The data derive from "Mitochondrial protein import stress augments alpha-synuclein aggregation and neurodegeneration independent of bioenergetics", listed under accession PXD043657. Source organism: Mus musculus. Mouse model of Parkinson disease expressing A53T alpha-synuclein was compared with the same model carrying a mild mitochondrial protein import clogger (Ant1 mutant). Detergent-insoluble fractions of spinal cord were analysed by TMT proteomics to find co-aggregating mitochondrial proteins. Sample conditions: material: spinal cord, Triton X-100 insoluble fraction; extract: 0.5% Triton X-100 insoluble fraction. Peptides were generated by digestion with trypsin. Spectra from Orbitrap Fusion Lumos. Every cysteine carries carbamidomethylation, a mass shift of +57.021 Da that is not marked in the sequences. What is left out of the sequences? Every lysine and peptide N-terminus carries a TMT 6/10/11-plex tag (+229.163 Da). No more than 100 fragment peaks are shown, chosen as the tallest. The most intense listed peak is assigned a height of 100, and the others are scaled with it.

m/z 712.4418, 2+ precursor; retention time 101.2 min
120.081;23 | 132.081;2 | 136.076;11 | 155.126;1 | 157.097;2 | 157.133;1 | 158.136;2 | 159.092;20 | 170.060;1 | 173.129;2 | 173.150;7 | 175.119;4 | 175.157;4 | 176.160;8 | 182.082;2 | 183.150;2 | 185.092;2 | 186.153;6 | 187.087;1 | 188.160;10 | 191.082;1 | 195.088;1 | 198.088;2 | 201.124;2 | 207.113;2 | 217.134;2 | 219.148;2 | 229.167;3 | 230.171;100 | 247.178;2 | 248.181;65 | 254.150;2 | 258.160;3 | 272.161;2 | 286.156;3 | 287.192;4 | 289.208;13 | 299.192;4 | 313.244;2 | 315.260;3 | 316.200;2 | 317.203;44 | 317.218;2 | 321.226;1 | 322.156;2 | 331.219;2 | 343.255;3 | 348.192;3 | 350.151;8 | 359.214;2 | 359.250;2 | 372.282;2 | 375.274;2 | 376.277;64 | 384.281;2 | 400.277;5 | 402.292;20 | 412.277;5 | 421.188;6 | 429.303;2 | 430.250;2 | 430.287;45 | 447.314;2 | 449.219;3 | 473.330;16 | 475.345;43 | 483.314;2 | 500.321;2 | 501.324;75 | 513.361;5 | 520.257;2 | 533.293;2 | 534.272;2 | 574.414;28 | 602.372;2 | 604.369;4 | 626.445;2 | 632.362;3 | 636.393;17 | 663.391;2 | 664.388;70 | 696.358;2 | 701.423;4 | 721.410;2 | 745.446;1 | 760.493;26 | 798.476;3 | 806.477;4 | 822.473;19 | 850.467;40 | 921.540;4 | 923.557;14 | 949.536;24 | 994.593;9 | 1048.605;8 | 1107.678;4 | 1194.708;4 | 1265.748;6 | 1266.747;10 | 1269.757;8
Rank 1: SLAYWVVK (confidence 99%)
Modified residues: only the fixed ones
Monoisotopic mass: 1422.8641 Da
Error: +3.5 ppm
Matched intensity: 74%
Backbone bonds with an ion: 7 of 7
Source protein: DmX-like protein 2 (Dmxl2, Q8BPN8)
Organism: Mus musculus
Precursor neutral mass: 1422.869 Da
Residues the ladder does not order: none
Explained peaks: 376.277 is y1, 475.345 is y2, 574.414 is y3, 760.493 is y4, 923.557 is y5, 994.593 is y6, 1107.678 is y7, 317.203 is b1, 430.287 is b2, 501.324 is b3, 664.388 is b4, 850.467 is b5, 949.536 is b6, 1048.605 is b7, 359.250 is y1-17, 412.277 is b2-18, 483.314 is b3-18, 289.208 is a1, 402.292 is a2, 473.330 is a3, 636.393 is a4, 822.473 is a5, 921.540 is a6, 258.160 is int WV-28, 286.156 is int WV, 322.156 is int YW-28, 348.192 is int LAY, 350.151 is int YW, 421.188 is int AYW, 449.219 is int YWV, 520.257 is int AYWV, 534.272 is int LAYW, 136.076 is Imm-Y, 159.092 is Imm-W, 230.171 is intact tag